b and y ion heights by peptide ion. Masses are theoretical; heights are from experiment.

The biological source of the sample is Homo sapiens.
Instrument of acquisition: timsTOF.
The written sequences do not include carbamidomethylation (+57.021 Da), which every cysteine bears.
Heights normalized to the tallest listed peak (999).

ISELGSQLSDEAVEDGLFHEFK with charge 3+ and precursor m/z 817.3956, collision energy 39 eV
294.181	713	y2
330.166	414	b3
423.224	299	y3
439.232	496	y7++
443.250	547	b4
500.271	356	b5
560.283	509	y4
561.267	369	y9++
587.304	337	b6
610.801	547	y10++
646.320	146	y11++
707.351	286	y5
710.841	172	y12++
715.362	401	b7
768.354	484	y13++
811.870	363	y14++
820.435	490	y6
828.446	516	b8
868.412	535	y15++
877.457	242	y7
915.478	401	b9
932.442	318	y16++
975.958	604	y17++
992.484	623	y8
1004.468	878	y18++
1014.481	57	b19++
1061.010	229	y19++
1121.526	509	y9
1125.532	967	y20++
1159.548	76	b11
1169.048	999	y21++
1220.595	280	y10
1230.585	293	b12
1291.632	261	y11
1420.674	382	y12
1535.701	140	y13

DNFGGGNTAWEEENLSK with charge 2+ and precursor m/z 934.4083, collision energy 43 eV
347.229	621	y3
377.146	999	b3
434.167	504	b4
461.272	558	y4
491.188	486	b5
548.210	333	b6
590.314	351	y5
662.253	558	b7
719.357	252	y6
763.301	576	b8
834.338	603	b9
848.400	693	y7
1034.479	972	y8
1105.516	459	y9
1149.460	81	b11
1206.564	477	y10
1377.628	540	y12
1407.545	486	b13
1434.650	171	y13

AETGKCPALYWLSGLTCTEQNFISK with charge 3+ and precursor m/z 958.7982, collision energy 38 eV
347.229	570	y3
487.251	570	b5
608.340	587	y5
639.303	727	b11++
647.282	377	b6
695.845	350	b12++
736.399	587	y6
739.361	999	b13++
742.856	202	y13++
767.872	754	b14++
815.372	438	b8
824.414	412	b15++
865.441	482	y7
892.438	657	y15++
928.456	263	b9
966.489	105	y8
1066.030	587	y18++
1091.519	447	b10
1126.520	806	y9
1134.027	543	b20++
1194.572	964	y20++
1227.567	596	y10
1264.583	254	b22++
1287.130	517	y22++
1597.789	193	y14

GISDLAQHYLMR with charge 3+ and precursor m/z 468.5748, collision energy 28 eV
306.159	253	y2
360.187	357	y5++
419.243	443	y3
459.734	538	y7++
493.241	330	b9++
516.276	488	y8++
573.790	262	y9++
582.307	687	y4
615.303	50	b11++
617.306	475	y10++
719.366	700	y5
847.424	999	y6
918.461	321	y7
1031.546	45	y8
1146.572	45	y9

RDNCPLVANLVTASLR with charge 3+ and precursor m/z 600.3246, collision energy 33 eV
386.178	326	b3
428.211	424	b7++
446.272	342	y4
546.209	445	b4
547.320	999	y5
577.293	528	b10++
578.856	336	y11++
643.262	259	b5
646.388	896	y6
756.346	647	b6
759.472	150	y7
855.414	129	b7
873.515	409	y8
926.451	368	b8
944.552	388	y9
1040.494	176	b9
1043.621	98	y10
1153.578	150	b10

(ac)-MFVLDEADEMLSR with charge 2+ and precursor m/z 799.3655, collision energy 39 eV
321.127	542	b2
375.235	394	y3
420.195	999	b3
506.276	211	y4
533.279	464	b4
635.318	169	y5
648.306	528	b5
750.345	373	y6
777.349	711	b6
821.382	302	y7
848.386	380	b7
950.425	176	y8
1065.452	865	y9
1092.455	408	b9
1178.536	605	y10
1223.496	148	b10
1277.604	295	y11

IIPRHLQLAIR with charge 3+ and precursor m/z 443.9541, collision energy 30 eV
359.240	258	y3
425.767	819	y7++
472.324	618	y4
503.817	662	y8++
552.343	505	y9++
600.383	471	y5
608.885	618	y10++
617.388	999	b5
713.467	943	y6
850.526	741	y7

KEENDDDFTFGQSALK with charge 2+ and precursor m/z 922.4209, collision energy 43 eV
331.234	422	y3
418.266	467	y4
603.346	788	y6
616.257	999	b5
731.284	798	b6
750.414	477	y7
846.311	202	b7
993.380	110	b8
998.531	165	y9
1094.427	330	b9
1241.496	458	b10

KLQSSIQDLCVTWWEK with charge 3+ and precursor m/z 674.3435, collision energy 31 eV
370.245	763	b3
462.235	337	y3
544.309	348	b5
648.314	662	y4
657.393	494	b6
687.358	404	b12++
749.362	561	y5
785.452	999	b7
848.430	887	y6
900.479	988	b8
1008.461	471	y7
1013.563	303	b9
1121.545	303	y8
1173.593	247	b10
1236.572	517	y9
1272.662	674	b11